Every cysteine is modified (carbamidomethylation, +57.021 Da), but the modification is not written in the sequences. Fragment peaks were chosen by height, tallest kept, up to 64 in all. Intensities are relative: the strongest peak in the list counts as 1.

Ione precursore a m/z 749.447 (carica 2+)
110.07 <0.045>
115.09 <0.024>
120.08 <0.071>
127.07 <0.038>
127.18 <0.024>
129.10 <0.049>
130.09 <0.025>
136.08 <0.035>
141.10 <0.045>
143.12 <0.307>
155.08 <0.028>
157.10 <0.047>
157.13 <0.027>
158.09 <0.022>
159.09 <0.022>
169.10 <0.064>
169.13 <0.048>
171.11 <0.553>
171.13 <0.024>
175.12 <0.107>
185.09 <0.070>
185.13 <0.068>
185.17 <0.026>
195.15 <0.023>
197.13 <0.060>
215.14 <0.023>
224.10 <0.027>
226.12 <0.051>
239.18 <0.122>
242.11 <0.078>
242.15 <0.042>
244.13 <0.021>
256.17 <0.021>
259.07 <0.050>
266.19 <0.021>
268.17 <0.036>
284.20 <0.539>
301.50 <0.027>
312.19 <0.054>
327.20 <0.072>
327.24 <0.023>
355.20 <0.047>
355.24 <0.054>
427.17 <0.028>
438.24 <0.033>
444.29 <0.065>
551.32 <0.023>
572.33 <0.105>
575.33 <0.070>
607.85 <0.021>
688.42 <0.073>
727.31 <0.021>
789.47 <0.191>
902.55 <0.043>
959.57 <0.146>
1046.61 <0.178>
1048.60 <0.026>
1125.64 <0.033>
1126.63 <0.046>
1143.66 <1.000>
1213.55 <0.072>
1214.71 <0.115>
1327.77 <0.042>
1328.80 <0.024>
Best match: AVLAPSGLTLMGLVR (high)
Calculated mass: 1496.8749 Da | Intensity explained: 78% | Backbone bonds with an ion: 11 of 14 | Protein: DinB family protein (OGH68_05365, A0ABY6I4M1) | Residues whose order the peaks leave open: A1-V2, G12-V14
Labelled peaks:
110.07 <0.045> "?"
115.09 <0.024> "?"
120.08 <0.071> "?"
127.07 <0.038> "?"
127.18 <0.024> "?"
129.10 <0.049> "?"
130.09 <0.025> "?"
136.08 <0.035> "?"
141.10 <0.045> "int AP-CO"
143.12 <0.307> "a2"
155.08 <0.028> "?"
157.10 <0.047> "int PS-CO"
157.13 <0.027> "int LA-CO"
158.09 <0.022> "y1-NH3"
159.09 <0.022> "?"
169.10 <0.064> "int AP"
169.13 <0.048> "?"
171.11 <0.553> "b2"
171.13 <0.024> "?"
175.12 <0.107> "y1"
185.09 <0.070> "int PS"
185.13 <0.068> "int LA"
185.17 <0.026> "?"
195.15 <0.023> "?"
197.13 <0.060> "int LT-H2O"
215.14 <0.023> "int LT"
224.10 <0.027> "int PSG-H2O"
226.12 <0.051> "?"
239.18 <0.122> "?"
242.11 <0.078> "int PSG"
242.15 <0.042> "?"
244.13 <0.021> "?"
256.17 <0.021> "?"
259.07 <0.050> "?"
266.19 <0.021> "b3-H2O"
268.17 <0.036> "?"
284.20 <0.539> "b3"
301.50 <0.027> "?"
312.19 <0.054> "?"
327.20 <0.072> "?"
327.24 <0.023> "a4"
355.20 <0.047> "int PSGL"
355.24 <0.054> "b4"
427.17 <0.028> "?"
438.24 <0.033> "?"
444.29 <0.065> "y4"
551.32 <0.023> "?"
572.33 <0.105> "y11(2+)"
575.33 <0.070> "y5"
607.85 <0.021> "y12(2+)"
688.42 <0.073> "y6"
727.31 <0.021> "?"
789.47 <0.191> "y7"
902.55 <0.043> "y8"
959.57 <0.146> "y9"
1046.61 <0.178> "y10"
1048.60 <0.026> "?"
1125.64 <0.033> "y11-H2O"
1126.63 <0.046> "y11-NH3"
1143.66 <1.000> "y11"
1213.55 <0.072> "?"
1214.71 <0.115> "y12"
1327.77 <0.042> "y13"
1328.80 <0.024> "?"

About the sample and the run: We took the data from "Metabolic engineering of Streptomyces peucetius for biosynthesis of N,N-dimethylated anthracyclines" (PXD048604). Organism: Streptomyces peucetius subsp. caesius. Cleaved with trypsin. Instrument: Q Exactive HF; fragmentation: HCD.